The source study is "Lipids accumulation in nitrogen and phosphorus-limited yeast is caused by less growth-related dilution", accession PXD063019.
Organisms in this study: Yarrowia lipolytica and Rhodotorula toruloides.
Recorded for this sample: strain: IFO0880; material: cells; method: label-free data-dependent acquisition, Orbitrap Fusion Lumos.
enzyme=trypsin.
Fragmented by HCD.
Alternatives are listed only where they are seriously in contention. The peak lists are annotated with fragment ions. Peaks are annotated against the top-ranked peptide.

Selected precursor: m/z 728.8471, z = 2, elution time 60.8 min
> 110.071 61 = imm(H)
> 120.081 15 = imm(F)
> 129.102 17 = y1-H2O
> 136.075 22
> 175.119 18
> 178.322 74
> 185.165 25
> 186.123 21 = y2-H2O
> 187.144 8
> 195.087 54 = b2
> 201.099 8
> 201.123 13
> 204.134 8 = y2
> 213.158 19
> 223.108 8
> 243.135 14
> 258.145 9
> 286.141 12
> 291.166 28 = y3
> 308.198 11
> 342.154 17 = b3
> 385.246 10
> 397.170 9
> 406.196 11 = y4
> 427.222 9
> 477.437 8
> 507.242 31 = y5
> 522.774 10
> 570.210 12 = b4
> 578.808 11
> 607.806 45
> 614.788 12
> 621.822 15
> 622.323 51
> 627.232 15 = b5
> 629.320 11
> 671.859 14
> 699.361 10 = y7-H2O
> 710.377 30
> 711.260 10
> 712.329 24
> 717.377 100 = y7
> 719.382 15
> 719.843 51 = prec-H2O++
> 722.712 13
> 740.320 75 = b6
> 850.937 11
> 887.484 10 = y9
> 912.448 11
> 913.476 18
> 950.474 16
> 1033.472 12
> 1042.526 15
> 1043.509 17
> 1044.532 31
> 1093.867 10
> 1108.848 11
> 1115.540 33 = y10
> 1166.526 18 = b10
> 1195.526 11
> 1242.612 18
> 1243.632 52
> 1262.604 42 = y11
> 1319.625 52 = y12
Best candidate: HGFC[+125.0477]GIPITDSGK (prob. 99%)
PTMs: N-ethylmaleimide on C4 | Formula: C64H97N17O20S | Precursor error: -1.4 ppm | Explained intensity: 47% | Bonds covered: 10 of 12 | Measured neutral mass: 1455.680 Da